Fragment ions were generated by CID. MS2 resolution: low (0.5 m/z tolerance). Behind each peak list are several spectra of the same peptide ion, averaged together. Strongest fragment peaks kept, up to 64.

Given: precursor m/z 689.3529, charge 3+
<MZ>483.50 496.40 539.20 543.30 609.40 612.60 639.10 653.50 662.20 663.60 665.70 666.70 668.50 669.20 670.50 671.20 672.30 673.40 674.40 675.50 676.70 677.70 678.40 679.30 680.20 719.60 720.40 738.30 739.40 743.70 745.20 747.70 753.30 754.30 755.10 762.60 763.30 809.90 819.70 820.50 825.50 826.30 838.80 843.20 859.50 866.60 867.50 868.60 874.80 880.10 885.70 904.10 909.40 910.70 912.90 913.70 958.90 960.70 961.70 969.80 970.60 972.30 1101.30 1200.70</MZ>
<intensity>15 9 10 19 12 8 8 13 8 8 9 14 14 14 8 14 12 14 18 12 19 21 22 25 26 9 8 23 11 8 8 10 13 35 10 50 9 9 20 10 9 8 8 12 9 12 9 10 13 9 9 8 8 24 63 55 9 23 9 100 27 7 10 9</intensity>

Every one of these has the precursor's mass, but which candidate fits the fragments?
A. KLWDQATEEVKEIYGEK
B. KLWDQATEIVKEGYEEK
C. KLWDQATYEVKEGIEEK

A (KLWDQATEEVKEIYGEK).

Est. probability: 99%
Fragment annotation:
- 483.50: y8²⁺
- 543.30: b4
- 609.40: y5
- 612.60: y10²⁺
- 671.20: b5
- 738.30: y6
- 739.40: y6 isotope
- 762.60: y13²⁺
- 866.60: y7
- 904.10: y15-H2O²⁺
- 912.90: y15²⁺
- 960.70: b16²⁺ or y16-H2O²⁺
- 969.80: y16²⁺
- 972.30: b8
- 1200.70: b10